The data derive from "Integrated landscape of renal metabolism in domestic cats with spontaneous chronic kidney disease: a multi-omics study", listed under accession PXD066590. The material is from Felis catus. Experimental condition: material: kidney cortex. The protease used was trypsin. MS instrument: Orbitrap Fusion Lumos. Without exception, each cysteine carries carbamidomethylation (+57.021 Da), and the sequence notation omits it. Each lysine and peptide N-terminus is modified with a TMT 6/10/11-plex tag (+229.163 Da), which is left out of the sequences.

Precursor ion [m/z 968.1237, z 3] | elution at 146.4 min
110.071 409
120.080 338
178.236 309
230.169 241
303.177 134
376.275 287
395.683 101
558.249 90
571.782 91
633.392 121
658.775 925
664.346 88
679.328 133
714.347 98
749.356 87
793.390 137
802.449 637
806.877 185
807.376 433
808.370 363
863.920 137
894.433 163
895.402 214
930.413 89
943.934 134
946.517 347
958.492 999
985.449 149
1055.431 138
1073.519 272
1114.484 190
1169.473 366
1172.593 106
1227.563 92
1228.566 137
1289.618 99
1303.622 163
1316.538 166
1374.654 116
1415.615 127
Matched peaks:
* 303.18 = y2 +QR
* 958.49 = y8
* 1073.52 = y9 +D
* 1172.59 = y10 +V
* 1303.62 = y11 +M
* 1374.65 = y12 +A
* 679.33 = b4
* 808.37 = b5 +E
* 895.40 = b6 +S
* 1055.43 = b7 +C
* 1169.47 = b8 +N
* 1316.54 = b9 +F
* 1415.62 = b10 +V
* 120.08 = F immonium
* 230.17 = tag ion
Call: SCTTESCNFVLAMVDPTQTVEQR
Conf.: very high, 99%
Elemental formula: C117[13C]4H197N32[15N]O43S3
Monoisotopic mass: 2901.3510 Da
Matched intensity: 41%
Backbone bonds with an ion: 13 of 22
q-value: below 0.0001
Measured neutral mass: 2901.349 Da
Probably co-isolated: EFSAETFTFHADLCTLPEAEK, charge 3, m/z 967.82; its peaks: y1 376.28, b4 664.35, b5 793.39, y5 802.45, b6 894.43, b9 1289.62